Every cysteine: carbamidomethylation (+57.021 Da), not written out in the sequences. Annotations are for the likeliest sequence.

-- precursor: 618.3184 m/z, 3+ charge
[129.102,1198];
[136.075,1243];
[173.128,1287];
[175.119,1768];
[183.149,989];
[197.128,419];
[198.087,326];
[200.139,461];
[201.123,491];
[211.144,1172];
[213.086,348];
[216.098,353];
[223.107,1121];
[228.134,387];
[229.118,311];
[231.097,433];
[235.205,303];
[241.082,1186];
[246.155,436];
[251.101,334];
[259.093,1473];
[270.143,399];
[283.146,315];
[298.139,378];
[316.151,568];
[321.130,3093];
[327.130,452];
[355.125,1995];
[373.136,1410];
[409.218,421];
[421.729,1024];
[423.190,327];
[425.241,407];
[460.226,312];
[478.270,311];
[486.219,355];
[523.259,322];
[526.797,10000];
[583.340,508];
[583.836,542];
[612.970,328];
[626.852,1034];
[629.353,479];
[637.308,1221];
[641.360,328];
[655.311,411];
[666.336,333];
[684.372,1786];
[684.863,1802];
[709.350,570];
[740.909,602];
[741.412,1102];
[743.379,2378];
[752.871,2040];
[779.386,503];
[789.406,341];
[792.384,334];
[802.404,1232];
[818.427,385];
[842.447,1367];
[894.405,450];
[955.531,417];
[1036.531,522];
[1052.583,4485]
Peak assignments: 526.797: y9^2+, 1052.583: y9, 743.379: y6, 355.125: b3-18, 684.372: y12^2+, 175.119: y1, 259.093: b2, 373.136: b3, 842.447: y7, 173.128: internal SL-28, 241.082: b2-18, 211.144: internal LP, 626.852: y11^2+, 421.729: y7^2+, 183.149: internal LP-28, 740.909: y13^2+, 316.151: internal LDS, 583.836: y10^2+ isotope, 583.340: y10^2+, 201.123: internal SL, 200.139: internal NL-28, 231.097: a2, 955.531: y8, 425.241: internal PLVD, 228.134: internal NL, 298.139: internal LDS-18, 486.219: b4, 216.098: internal TN, 198.087: internal TN-18, 478.270: y8^2+, 229.118: internal LD
Rank 1: (fo)-ETNLDSLPLVDTHSKR (confidence 85%); alternatively ET(fo)NLDSLPLVDTHSKR (confidence 5%)
The fragments leave the site open.
Chemical formula: C78H129N23O29
Explained intensity: 63%
Cleavages seen: 10 of 15
Observed mass: 1851.933 Da

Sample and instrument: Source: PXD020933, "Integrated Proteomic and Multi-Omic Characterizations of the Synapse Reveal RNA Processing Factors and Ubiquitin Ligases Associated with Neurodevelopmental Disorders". Species listed for the study: Homo sapiens and Mus musculus. The proteins were cleaved with trypsin. Fragmentation was carried out by HCD, with Q Exactive as the instrument.